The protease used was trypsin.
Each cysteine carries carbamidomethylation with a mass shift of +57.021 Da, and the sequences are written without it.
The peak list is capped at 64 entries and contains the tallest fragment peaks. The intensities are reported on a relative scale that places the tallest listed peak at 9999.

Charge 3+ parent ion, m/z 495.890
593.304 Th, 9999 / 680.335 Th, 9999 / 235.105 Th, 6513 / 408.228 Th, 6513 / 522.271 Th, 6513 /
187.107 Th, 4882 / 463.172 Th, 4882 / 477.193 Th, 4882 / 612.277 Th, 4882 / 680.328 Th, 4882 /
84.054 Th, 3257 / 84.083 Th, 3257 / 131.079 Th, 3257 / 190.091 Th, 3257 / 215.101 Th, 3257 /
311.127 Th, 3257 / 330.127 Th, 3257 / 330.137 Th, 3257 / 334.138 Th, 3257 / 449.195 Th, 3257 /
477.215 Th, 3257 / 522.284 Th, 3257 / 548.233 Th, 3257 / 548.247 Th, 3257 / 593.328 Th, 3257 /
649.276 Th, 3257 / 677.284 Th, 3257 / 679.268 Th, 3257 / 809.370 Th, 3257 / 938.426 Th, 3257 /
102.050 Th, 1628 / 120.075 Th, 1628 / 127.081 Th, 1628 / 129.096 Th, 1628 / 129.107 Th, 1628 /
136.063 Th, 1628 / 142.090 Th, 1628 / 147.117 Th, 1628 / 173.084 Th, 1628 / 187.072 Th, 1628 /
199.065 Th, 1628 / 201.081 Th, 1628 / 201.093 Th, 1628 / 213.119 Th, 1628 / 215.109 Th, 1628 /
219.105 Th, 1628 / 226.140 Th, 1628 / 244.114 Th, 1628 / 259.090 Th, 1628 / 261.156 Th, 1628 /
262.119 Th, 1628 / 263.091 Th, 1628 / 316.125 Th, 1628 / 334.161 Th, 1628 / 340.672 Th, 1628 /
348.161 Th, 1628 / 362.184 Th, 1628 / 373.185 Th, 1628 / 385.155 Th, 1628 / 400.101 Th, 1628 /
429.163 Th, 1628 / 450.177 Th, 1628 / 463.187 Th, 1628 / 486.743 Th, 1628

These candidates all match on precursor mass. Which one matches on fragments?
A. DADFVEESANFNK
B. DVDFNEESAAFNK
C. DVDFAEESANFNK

C, i.e. DVDFAEESANFNK.

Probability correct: 0.99
Explained peaks:
a2	187.107
b2	215.101
y2	261.156
b3	330.127
int. DFA	334.138
y6++	340.672
y3	408.228
b4	477.193
y4	522.271
b5	548.233
y5	593.304
b6	677.284
y6	680.335
y7	809.370
y8	938.426